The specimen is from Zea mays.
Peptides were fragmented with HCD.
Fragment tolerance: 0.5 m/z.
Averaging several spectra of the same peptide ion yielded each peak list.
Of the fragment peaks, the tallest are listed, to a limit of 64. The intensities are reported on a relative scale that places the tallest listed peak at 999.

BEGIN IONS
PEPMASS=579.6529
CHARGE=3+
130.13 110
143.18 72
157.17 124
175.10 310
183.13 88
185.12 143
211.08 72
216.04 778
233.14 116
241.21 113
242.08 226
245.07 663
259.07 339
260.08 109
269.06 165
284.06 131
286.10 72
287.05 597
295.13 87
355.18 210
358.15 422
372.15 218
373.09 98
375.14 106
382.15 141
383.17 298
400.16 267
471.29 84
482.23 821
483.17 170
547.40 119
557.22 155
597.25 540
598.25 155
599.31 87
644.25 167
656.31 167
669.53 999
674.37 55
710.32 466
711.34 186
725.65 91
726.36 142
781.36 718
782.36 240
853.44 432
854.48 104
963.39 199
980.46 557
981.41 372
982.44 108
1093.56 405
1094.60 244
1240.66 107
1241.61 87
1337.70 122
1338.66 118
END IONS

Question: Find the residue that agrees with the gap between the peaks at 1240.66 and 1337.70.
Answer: Spacing 97.04 -> proline (P), residue mass 97.05.

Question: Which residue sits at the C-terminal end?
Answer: R, that is, arginine.

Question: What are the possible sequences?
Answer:
* TGGALPFLQAAIDVAHR (99%)

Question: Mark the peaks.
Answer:
669.53: y12++
482.23: y4
216.04: b3
781.36: y7
287.05: b4
980.46: y9
597.25: y5
710.32: y6
1093.56: y10
981.41: y9 isotope
259.07: a4
175.10: y1
383.17: y3
400.16: b5
1094.60: y10 isotope
782.36: y7 isotope
372.15: a5
711.34: y6 isotope
483.17: y4 isotope
644.25: b7
269.06: b4-H2O
598.25: y5 isotope
726.36: y13++
382.15: b5-H2O
1337.70: y12
547.40: y10++
1338.66: y12 isotope
1240.66: y11
295.13: y2-NH3
1241.61: y11 isotope

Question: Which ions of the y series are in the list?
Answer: y1, y3, y4, y5, y6, y7, y9, y10, y11, y12 and y13.

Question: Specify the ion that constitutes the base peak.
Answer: You are looking at y12++ at m/z 669.53, which corresponds to the last 12 residues (PFLQAAIDVAHR), charge 2+.

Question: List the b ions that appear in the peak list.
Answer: b3, b4, b5 and b7.

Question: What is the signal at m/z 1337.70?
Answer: Peak at m/z 1337.70, assigned y12: the last 12 residues (PFLQAAIDVAHR), charge 1+.